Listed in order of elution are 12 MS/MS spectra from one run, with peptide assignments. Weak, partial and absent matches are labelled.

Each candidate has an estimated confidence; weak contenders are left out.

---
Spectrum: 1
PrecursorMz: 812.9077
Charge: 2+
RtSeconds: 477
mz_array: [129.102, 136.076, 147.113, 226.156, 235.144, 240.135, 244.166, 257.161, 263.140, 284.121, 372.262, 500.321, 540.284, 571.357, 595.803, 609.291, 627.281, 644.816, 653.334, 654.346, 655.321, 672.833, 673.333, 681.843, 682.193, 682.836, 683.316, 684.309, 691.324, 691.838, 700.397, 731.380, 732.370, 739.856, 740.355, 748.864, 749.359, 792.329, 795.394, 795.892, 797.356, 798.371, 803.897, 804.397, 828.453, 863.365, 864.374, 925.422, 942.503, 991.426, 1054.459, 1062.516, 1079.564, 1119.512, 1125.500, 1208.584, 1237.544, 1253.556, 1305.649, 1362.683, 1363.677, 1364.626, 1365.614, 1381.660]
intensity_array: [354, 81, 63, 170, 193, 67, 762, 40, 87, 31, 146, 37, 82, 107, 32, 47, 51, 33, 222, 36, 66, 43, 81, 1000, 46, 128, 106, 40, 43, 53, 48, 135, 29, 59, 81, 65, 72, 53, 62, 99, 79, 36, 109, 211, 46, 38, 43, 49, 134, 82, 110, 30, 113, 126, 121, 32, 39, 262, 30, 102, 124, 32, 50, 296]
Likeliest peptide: YVGPEHNQEAQKPK (very strong)
Formula: C71H109N21O23
Explained intensity: 83%
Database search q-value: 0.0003
Protein: Large ribosomal subunit protein uL13 (rplM, F0RC30)
Neutral mass: 1623.801 Da
Interpreted peaks: 681.843 y12++, 244.166 y2, 129.102 y1-H2O, 1381.660 b12, 1253.556 b11, 653.334 y11++, 804.397 p-NH3++, 235.144 a2, 226.156 y2-H2O, 372.262 y3, 731.380 y13++, 942.503 y8, 1363.677 y12 isotope, 1125.500 b10, 1079.564 y9, 1054.459 b9, 803.897 p-H2O++, 571.357 y5, 683.316 b6, 1362.683 y12, 263.140 b2, 540.284 y9++, 136.076 imm. Y, 740.355 b13++ isotope, 673.333 y12-NH3++, 797.356 b7, 655.321 a6, 147.113 y1, 739.856 b13++, 627.281 b11++, 925.422 b8, 700.397 y6, 828.453 y7, 672.833 y12-H2O++, 691.324 b12++, 257.161 internal QK, 500.321 y4, 644.816 y11-NH3++, 1208.584 y10, 595.803 y10-H2O++, 1364.626 b12-NH3, 1062.516 y9-NH3, 1305.649 y11

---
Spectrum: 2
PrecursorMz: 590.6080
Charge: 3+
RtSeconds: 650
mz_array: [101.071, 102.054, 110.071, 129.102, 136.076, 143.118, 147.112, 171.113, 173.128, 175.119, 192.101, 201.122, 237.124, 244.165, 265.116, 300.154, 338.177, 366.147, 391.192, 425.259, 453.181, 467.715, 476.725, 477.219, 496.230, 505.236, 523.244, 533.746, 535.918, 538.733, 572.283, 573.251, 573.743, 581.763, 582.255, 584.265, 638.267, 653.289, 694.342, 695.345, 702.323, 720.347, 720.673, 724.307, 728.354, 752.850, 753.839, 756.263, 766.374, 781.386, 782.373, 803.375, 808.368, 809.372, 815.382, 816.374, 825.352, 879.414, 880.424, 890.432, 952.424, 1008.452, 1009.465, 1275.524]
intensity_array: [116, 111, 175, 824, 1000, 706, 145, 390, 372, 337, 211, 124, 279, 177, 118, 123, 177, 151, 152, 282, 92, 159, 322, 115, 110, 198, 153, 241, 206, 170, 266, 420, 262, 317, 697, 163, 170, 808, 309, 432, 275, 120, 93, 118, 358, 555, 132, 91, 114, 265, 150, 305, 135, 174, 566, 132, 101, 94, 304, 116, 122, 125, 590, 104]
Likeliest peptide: YTTKDDTYKGEEYR picked at isotope +1 (very strong)
Formula: C77H113N19O29
Explained intensity: 31%
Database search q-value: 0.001
Protein: Aerotolerance-related exported protein (Celly_1145, F0RFM5)
Neutral mass: 1768.802 Da (M+1 peak)
Interpreted peaks: 136.076 imm. Y, 653.289 y5, 752.850 y12++, 175.119 y1, 803.375 y13++, 237.124 a2, 702.323 y11++, 781.386 y6, 338.177 y2, 638.267 y10++, 584.265 p-H2O+++, 523.244 y8++, 391.192 y6++, 265.116 b2, 724.307 b6, 102.054 imm. E, 1275.524 y10, 825.352 b7

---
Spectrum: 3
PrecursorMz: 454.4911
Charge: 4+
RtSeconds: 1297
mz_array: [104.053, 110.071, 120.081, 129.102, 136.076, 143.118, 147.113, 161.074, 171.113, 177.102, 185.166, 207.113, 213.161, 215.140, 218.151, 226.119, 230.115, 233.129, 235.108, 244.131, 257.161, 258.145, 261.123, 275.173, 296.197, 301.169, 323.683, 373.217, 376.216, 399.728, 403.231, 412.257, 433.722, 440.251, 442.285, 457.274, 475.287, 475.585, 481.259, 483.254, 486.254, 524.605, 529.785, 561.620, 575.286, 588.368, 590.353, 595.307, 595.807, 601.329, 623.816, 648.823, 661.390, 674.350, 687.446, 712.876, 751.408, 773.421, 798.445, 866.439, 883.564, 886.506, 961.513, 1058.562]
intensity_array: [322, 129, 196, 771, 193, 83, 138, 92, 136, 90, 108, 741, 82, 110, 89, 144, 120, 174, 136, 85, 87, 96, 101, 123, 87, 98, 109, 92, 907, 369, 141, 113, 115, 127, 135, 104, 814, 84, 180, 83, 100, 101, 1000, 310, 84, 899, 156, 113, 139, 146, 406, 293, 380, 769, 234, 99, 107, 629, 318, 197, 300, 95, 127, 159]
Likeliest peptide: IEFKTETVDYGKVER picked at isotope +1 (very strong)
Formula: C81H128N20O27
Explained intensity: 20%
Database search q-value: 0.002
Protein: DUF1573 domain-containing protein (Celly_0580, F0RAM2)
Neutral mass: 1813.935 Da (M+1 peak)
Interpreted peaks: 376.216 y6++, 648.823 y11++, 866.439 y7, 120.081 imm. F, 136.076 imm. Y, 601.329 b5-H2O, 403.231 y3, 433.722 y7++, 215.140 a2, 751.408 y6, 524.605 y13+++, 712.876 y12++, 301.169 b5-H2O++, 257.161 y4-H2O++, 475.585 y12+++, 483.254 y8++

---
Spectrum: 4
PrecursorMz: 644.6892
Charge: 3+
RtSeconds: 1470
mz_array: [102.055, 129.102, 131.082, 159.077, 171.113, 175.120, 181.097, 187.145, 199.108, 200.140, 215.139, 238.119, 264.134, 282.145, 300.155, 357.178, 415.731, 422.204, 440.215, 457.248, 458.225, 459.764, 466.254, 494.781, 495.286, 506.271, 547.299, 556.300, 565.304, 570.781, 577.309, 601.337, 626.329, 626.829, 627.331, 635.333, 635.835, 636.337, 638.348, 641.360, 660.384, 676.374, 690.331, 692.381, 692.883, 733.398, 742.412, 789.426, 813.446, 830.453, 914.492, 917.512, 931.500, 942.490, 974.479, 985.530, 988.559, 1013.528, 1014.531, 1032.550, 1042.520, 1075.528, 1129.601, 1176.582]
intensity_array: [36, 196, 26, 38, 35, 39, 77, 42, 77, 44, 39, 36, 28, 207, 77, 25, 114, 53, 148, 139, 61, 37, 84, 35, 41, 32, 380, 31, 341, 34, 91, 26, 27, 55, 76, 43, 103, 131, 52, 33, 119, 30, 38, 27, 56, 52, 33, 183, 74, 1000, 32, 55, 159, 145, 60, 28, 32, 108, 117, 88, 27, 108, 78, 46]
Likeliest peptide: ERIIETAEAKEIPFQR picked at isotope +2 (very strong)
Formula: C85H140N24O27
Explained intensity: 35%
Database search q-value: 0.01
Protein: Cellulase (Celly_0304, F0RHN0)
Neutral mass: 1931.046 Da (M+2 peak)
Interpreted peaks: 547.299 y4, 789.426 y6, 942.490 b8, 636.337 y11-H2O++, 660.384 y5, 1014.531 b9 isotope, 1013.528 b9, 635.835 b11++, 627.331 b11-H2O++ isotope, 813.446 b7, 458.225 internal EAKE, 692.883 b12++ isotope, 917.512 y7, 626.829 b11-H2O++, 638.348 p-NH3+++, 495.286 y8++ isotope, 175.120 y1, 102.055 a1, 494.781 y8++, 742.412 b6, 641.360 b5, 988.559 y8, 914.492 a8, 985.530 a9, 692.381 b12++

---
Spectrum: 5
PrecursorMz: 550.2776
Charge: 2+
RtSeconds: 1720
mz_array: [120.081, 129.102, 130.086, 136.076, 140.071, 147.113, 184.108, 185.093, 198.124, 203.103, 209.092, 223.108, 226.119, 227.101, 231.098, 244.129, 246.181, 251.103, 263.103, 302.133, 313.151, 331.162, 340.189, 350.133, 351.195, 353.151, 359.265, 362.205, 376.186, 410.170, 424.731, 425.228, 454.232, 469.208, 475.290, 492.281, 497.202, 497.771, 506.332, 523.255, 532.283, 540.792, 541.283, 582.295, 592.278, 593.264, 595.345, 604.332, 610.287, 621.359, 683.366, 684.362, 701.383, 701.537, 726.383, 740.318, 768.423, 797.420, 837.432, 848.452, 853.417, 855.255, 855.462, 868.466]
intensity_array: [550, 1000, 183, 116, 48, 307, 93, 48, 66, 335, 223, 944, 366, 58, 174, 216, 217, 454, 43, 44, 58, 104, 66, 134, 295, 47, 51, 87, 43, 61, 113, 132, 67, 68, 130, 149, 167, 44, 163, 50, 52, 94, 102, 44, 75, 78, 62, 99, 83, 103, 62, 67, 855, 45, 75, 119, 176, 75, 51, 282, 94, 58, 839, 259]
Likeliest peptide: TEAAMTFLSK picked at isotope +1 (moderate)
Neutral mass: 1098.541 Da (M+1 peak)
Interpreted peaks: 129.102 y1-H2O, 120.081 imm. F, 203.103 a2, 147.113 y1, 868.466 y8, 130.086 y1-NH3, 231.098 b2, 797.420 y7, 726.383 y6, 595.345 y5, 302.133 b3

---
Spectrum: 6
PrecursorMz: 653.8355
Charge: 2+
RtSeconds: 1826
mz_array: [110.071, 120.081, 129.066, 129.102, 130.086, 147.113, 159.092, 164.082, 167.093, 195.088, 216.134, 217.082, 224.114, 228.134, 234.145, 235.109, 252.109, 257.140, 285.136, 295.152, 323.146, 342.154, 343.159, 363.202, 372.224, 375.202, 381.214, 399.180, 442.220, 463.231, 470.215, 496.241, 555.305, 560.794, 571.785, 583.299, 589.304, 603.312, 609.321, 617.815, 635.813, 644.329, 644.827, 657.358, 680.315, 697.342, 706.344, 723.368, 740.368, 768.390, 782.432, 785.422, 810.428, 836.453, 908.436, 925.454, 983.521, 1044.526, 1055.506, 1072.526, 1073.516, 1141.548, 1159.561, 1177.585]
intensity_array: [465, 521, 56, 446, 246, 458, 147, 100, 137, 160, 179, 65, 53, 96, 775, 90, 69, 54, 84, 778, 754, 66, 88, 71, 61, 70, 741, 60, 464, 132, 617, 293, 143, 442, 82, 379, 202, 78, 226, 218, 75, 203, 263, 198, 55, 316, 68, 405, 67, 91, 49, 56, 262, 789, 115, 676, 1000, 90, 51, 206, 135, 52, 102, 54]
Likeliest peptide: AGGHFLNLDFSK picked at isotope +1 (very strong)
Formula: C60H88N16O17
Explained intensity: 92%
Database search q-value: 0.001
Protein: Putative membrane protein (Celly_0086, F0RFW1)
Neutral mass: 1305.656 Da (M+1 peak)
Interpreted peaks: 983.521 y8, 836.453 y7, 295.152 a4, 234.145 y2, 323.146 b4, 381.214 y3, 925.454 b9, 470.215 b5, 120.081 imm. F, 110.071 imm. H, 442.220 a5, 147.113 y1, 129.102 y1-H2O, 560.794 y9++, 723.368 y6, 583.299 b6, 697.342 b7, 496.241 y4, 644.827 p-H2O++ isotope, 810.428 b8, 130.086 y1-NH3, 609.321 y5, 617.815 y11++, 1072.526 b10, 644.329 p-H2O++, 589.304 y10++, 216.134 y2-H2O, 195.088 internal GH, 555.305 a6, 167.093 internal GH-CO, 463.231 b9++, 908.436 b9-NH3, 1159.561 b11, 228.134 internal LN, 235.109 internal FS, 1044.526 a10, 343.159 internal NLD, 285.136 internal HF, 363.202 y3-H2O, 375.202 internal FLN, 252.109 internal GGH, 706.344 y6-NH3, 342.154 internal GHF, 399.180 internal GGHF, 129.066 b2, 680.315 b7-NH3, 257.140 internal HF-CO, 1141.548 b11-H2O, 782.432 a8

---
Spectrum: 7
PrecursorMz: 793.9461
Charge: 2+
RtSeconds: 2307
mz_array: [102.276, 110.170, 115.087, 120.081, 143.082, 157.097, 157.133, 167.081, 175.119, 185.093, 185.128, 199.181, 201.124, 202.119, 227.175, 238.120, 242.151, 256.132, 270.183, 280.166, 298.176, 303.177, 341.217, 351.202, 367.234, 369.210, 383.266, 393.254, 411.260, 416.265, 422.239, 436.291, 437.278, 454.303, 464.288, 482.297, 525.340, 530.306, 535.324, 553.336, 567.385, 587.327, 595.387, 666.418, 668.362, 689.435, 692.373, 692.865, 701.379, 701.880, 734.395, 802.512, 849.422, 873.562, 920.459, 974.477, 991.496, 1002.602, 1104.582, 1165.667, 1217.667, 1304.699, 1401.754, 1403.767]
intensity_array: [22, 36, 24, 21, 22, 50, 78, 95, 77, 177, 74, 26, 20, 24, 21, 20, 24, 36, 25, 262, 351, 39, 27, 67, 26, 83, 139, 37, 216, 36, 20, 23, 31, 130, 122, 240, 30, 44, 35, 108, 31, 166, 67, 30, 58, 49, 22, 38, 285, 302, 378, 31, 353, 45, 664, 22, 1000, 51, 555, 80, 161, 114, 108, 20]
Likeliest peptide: IAPSLLAADFGNLQR picked at isotope +1 (very strong)
Formula: C71H116N20O21
Explained intensity: 89%
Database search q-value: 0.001
Protein: Ribulose-phosphate 3-epimerase (rpe, F0RDU3)
Neutral mass: 1585.878 Da (M+1 peak)
Interpreted peaks: 991.496 y9, 920.459 y8, 1104.582 y10, 734.395 y6, 849.422 y7, 298.176 internal PSL, 701.880 y13++ isotope, 701.379 y13++, 280.166 internal PSL-H2O, 482.297 b5, 411.260 internal PSLL, 185.093 internal PS, 587.327 y5, 1217.667 y11, 454.303 a5, 464.288 b5-H2O, 1304.699 y12, 1401.754 y13, 553.336 internal PSLLAA, 167.081 internal PS-H2O, 369.210 b4, 157.133 a2, 175.119 y1, 185.128 b2, 351.202 b4-H2O, 595.387 b6, 157.097 internal PS-CO, 530.306 y4, 303.177 y2, 692.865 y13-NH3++, 416.265 y3, 567.385 a6, 666.418 b7, 341.217 a4, 199.181 internal LL-CO, 242.151 internal LQ, 115.087 internal AA-CO, 692.373 y13-H2O++, 143.082 internal AA, 974.477 y9-NH3, 227.175 internal LL, 120.081 imm. F, 201.124 internal SL

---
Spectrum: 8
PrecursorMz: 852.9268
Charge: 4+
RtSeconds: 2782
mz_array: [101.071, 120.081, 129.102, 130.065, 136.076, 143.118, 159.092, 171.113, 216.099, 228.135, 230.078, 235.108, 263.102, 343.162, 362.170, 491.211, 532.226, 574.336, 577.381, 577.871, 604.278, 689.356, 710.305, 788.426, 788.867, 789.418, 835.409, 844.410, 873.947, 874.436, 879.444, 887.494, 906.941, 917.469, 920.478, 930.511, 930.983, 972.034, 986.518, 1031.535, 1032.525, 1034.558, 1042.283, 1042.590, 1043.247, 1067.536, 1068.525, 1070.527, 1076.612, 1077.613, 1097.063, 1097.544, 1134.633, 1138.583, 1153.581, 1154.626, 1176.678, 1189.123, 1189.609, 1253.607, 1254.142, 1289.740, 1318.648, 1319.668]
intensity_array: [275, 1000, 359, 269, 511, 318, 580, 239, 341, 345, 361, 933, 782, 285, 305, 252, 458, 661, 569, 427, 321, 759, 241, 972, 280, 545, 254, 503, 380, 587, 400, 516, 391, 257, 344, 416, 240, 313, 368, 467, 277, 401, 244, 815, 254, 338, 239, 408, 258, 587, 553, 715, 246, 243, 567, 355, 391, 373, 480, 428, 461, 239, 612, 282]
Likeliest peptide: LNDNFGIEEALMTTIHASTSTQFVVDSPSRK (strong)
Formula: C147H234N40O51S
Explained intensity: 30%
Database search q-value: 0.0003
Protein: Glyceraldehyde-3-phosphate dehydrogenase (Celly_2598, F0R9S0)
Neutral mass: 3407.678 Da
Interpreted peaks: 120.081 imm. F, 788.426 y7, 689.356 y6, 574.336 y5, 1153.581 y21++, 1097.063 y20++, 887.494 y8, 1031.535 y19++, 1034.558 y9, 873.947 y16++, 1189.123 y22++, 129.102 y1-H2O, 228.135 b2, 604.278 b5, 343.162 b3, 101.071 imm. Q

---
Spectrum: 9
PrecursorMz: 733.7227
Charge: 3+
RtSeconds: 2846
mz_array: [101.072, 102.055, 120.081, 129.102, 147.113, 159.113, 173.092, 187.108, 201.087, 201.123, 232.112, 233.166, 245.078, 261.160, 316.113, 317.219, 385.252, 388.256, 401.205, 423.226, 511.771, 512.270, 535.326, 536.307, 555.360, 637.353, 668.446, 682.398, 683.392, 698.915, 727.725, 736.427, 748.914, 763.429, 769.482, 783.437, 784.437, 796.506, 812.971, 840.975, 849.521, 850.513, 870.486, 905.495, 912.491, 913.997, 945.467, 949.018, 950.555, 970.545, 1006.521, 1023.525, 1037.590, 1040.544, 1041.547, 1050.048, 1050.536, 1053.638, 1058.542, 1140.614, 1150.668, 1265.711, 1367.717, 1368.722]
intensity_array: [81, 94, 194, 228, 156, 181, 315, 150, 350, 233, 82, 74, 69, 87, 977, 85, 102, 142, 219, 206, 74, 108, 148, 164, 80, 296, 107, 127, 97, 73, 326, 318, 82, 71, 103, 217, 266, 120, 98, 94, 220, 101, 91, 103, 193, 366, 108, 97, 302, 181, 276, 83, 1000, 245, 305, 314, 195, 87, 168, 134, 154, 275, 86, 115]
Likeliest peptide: VSDSEIAKDLVQETFFAGLK picked at isotope +2 (moderate) / VSDSEIAKDLVQ(+0.98)ETFFAGLK picked at isotope +1 (very weak)
Either deamidation, or the instrument picked a heavier isotope.
Protein: RNA polymerase, sigma-24 subunit, ECF subfamily (Celly_2087, F0RED3)
Neutral mass: 2198.146 Da (M+2 peak)
Interpreted peaks (first sequence): 1041.547 y9 isotope, 784.437 y7 isotope, 1040.544 y9, 129.102 y1-H2O, 401.205 internal SEIA, 783.437 y7, 120.081 imm. F, 912.491 y8, 159.113 y3++, 1058.542 b10, 147.113 y1, 187.108 b2, 535.326 y5, 388.256 y4, 682.398 y6, 1368.722 y12 isotope, 512.270 y9-NH3++, 945.467 b9, 102.055 imm. E, 1367.717 y12, 317.219 y3, 1023.525 y9-NH3, 101.072 imm. Q, 511.771 y9-H2O++

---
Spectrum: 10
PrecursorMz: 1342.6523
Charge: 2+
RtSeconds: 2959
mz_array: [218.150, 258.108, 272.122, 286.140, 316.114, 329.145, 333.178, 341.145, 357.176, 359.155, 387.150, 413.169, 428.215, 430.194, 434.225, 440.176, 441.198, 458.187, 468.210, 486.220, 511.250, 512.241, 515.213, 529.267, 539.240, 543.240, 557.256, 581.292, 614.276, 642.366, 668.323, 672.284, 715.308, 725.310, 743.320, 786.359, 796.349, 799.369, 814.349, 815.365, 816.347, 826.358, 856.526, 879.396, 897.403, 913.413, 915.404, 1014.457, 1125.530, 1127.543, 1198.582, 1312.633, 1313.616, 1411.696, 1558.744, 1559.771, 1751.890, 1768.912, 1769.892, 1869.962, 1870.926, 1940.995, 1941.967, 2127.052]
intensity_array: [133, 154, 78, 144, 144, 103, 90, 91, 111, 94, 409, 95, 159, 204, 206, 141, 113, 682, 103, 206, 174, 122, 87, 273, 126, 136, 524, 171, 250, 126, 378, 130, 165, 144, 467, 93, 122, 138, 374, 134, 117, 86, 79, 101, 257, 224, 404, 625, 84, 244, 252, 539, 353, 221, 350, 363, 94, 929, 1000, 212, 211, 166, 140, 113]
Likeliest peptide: AAEDAVGEATPIFVNAITNMSFTDAK picked at isotope +1 (very strong)
Formula: C117H183N29O41S
Explained intensity: 69%
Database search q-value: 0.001
Protein: DUF4197 domain-containing protein (Celly_0384, F0RI93)
Neutral mass: 2683.290 Da (M+1 peak)
Interpreted peaks: 1768.912 y16, 458.187 b5, 1014.457 y9, 1312.633 y12, 557.256 b6, 743.320 b8, 387.150 b4, 915.404 b10, 668.323 y6, 814.349 b9, 1558.744 y14, 897.403 b10-H2O, 1198.582 y11, 614.276 b7, 1127.543 y10, 913.413 y8, 1411.696 y13, 1869.962 y17, 434.225 y4, 430.194 a5, 581.292 y5, 1940.995 y18, 258.108 internal GEA, 286.140 internal DAV, 725.310 b8-H2O, 316.114 internal AED, 440.176 b5-H2O, 799.369 y7, 218.150 y2, 642.366 internal PIFVNA, 539.240 b6-H2O, 796.349 b9-H2O, 2127.052 y20, 357.176 internal AVGE, 1751.890 y16-NH3, 359.155 a4, 786.359 a9, 333.178 y3, 1125.530 b12, 272.122 b3

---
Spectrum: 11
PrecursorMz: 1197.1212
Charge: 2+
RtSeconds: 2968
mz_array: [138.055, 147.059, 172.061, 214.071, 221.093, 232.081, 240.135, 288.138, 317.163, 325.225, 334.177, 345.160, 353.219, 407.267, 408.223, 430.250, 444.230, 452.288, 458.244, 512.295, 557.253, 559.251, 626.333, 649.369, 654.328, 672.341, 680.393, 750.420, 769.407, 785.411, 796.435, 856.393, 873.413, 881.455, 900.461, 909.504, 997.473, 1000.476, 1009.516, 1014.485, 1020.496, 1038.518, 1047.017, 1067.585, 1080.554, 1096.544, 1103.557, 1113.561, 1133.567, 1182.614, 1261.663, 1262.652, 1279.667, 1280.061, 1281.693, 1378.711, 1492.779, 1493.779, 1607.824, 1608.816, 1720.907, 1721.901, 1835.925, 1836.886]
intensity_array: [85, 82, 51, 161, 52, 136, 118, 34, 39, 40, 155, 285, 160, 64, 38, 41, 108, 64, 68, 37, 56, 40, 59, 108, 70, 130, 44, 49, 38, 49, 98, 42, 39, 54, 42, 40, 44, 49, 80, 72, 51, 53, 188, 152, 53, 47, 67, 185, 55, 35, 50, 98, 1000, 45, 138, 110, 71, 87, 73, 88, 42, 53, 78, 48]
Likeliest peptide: IGC[+71.0371]IVDLDNVPDGTIFNQFIK picked at isotope +1 (strong)
Protein: Uncharacterized protein (Celly_3295, F0RF95)
Neutral mass: 2392.228 Da (M+1 peak)
Interpreted peaks: 1279.667 y11, 345.160 b3, 1113.561 b10, 1067.585 y9, 672.341 b6, 1378.711 y12, 649.369 y5, 444.230 internal GC[+71.0371]IV, 1262.652 y11-NH3, 796.435 y6, 1608.816 y14 isotope, 1493.779 y13 isotope, 1835.925 y16, 1607.824 y14, 1014.485 b9, 1492.779 y13, 654.328 b6-H2O, 458.244 b4, 407.267 y3, 1721.901 y15 isotope, 1261.663 y11-H2O, 785.411 b7, 1096.544 b10-NH3, 997.473 b9-NH3, 900.461 b8, 1720.907 y15, 430.250 a4, 909.504 y7, 317.163 a3, 1182.614 y10, 288.138 internal C[+71.0371]I

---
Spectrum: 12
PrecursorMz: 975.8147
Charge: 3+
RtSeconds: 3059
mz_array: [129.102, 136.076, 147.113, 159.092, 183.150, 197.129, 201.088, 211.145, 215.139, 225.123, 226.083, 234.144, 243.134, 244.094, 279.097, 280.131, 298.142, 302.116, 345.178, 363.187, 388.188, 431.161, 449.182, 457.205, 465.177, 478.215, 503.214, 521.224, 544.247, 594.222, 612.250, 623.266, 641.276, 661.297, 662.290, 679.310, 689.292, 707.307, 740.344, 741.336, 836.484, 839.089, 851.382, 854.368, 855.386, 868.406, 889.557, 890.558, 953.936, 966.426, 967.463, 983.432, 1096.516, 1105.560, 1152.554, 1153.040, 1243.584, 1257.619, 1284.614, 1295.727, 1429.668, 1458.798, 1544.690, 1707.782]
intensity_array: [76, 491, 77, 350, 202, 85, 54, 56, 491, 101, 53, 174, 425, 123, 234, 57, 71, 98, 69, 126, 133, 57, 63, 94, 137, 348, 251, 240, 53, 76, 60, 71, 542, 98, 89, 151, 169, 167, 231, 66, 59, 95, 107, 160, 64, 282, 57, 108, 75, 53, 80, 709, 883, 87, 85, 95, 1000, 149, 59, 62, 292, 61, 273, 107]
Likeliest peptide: EAPIPIN(+0.98)GLIWMGEESFMHQQIQQK (very weak) / EAPIPINGLIWMGEESFMHQQIQQK picked at isotope +1 (very weak)
Either deamidation, or the instrument picked a heavier isotope.
Neutral mass: 2924.422 Da
Interpreted peaks (first sequence): 159.092 imm. W, 1257.619 y10-NH3, 1153.040 y19++, 147.113 y1, 129.102 y1-H2O, 953.936 y15++, 298.142 b3, 280.131 b3-H2O, 201.088 b2

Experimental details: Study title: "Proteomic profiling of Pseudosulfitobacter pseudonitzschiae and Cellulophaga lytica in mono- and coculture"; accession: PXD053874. The study's record names Cellulophaga lytica and Pseudosulfitobacter pseudonitzschiae. The study examines how coculture on agar affects the proteomes of the marine bacteria Pseudosulfitobacter pseudonitzschiae SW and Cellulophaga lytica PlyA2, which interact through microbial hitchhiking. Monocultures of each strain and cocultures were grown on rich marine agar, with four biological replicate plates per condition, and analysed by label-free shotgun proteomics. Protease for the digest: trypsin. Measured on Orbitrap Exploris 480 (HCD).